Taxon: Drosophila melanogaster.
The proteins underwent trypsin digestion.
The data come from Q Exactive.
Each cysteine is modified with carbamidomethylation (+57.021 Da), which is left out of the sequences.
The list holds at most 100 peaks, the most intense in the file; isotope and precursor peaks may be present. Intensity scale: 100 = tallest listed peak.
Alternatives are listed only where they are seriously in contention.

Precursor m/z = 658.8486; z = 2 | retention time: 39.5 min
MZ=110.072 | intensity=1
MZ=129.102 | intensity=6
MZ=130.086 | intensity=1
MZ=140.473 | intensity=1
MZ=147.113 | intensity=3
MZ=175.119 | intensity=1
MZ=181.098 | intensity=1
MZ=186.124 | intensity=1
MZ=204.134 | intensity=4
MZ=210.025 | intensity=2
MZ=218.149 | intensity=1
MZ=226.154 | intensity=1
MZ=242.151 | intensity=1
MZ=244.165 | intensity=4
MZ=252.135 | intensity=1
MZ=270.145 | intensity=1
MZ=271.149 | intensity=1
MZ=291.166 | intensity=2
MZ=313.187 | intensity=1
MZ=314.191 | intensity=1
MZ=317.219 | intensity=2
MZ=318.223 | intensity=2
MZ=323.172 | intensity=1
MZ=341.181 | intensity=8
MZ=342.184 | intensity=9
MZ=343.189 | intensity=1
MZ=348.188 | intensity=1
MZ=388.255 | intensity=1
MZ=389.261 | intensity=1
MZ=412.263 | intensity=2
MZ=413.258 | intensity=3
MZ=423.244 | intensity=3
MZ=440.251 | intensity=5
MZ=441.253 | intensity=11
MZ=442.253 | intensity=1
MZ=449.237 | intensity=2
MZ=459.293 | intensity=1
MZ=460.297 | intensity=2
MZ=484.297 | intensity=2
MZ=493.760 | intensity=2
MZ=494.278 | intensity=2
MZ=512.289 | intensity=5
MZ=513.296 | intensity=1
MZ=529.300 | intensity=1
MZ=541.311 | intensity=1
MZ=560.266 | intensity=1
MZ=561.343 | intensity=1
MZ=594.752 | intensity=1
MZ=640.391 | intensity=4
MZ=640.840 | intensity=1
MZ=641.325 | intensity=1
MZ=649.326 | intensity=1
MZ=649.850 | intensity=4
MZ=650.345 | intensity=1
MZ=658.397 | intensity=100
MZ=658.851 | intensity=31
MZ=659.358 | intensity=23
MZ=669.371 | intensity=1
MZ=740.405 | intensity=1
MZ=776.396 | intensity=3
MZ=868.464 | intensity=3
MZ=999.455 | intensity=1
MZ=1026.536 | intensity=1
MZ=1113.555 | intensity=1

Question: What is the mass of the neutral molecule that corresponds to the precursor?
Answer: 1315.683 Da, found by subtracting 1.00728 from the m/z and multiplying the difference by 2.

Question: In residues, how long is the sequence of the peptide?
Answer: The peptide is 14 residues long.

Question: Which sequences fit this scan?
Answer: GRDLVGAAQTGSGK, 0.99

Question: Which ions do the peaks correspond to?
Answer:
mz,ion
129.102,y(1)-H2O
130.086,y(1)-NH3
147.113,y(1)
186.124,y(2)-H2O
204.134,y(2)
291.166,y(3)
348.188,y(4)
449.237,y(5)
541.311,b(5)
560.266,y(6)-NH3
649.850,prec-H2O++
650.345,prec-H2O++ 13C
658.851,prec++
659.358,prec++ 13C
669.371,b(7)
740.405,b(8)
776.396,y(9)
868.464,b(9)
1026.536,b(11)
1113.555,b(12)

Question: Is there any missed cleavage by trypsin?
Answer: 1 missed: after R2.

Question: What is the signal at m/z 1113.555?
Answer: m/z: 1113.555 | Ion: b(12) | Description: the first 12 residues (GRDLVGAAQTGS), charge 1+